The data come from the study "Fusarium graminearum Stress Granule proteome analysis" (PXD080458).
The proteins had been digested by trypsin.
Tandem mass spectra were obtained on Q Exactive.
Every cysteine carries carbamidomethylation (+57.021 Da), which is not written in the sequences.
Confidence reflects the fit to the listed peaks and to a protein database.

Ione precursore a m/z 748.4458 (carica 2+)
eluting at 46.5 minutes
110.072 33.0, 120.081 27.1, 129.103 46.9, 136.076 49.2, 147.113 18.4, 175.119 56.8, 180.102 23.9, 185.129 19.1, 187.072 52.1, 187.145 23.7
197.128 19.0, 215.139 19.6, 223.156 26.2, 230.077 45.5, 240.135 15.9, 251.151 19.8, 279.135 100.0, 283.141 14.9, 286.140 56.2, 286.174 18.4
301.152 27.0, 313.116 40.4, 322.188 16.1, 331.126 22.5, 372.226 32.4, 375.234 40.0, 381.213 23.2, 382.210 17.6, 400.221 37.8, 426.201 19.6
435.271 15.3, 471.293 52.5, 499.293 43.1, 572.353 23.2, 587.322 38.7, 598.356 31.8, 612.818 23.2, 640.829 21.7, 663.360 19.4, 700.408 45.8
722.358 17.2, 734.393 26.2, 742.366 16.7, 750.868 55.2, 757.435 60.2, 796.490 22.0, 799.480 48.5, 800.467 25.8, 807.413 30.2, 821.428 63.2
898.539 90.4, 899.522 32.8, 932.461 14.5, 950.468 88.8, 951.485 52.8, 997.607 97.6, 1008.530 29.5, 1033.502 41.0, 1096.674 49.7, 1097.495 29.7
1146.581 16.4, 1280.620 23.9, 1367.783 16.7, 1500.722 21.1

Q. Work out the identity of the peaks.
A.
175.119  y1 +R
375.234  y3 +SI
587.322  y5 +PD
700.408  y6 +L
799.480  y7 +V
898.539  y8 +V
997.607  y9 +V
1096.674  y10 +V
1367.783  y13 +GDV
301.152  b3 +KGD
400.221  b4 +V
499.293  b5 +V
598.356  b6 +V
796.490  b8 +VV
283.141  b3-H2O
382.210  b4-H2O
372.226  a4
471.293  a5

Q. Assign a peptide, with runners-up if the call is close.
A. {"KGDVVVVVLPDSIR": "99%"}

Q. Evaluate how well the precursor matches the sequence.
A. The error is 0.0 ppm, given a calculated m/z of 748.4458.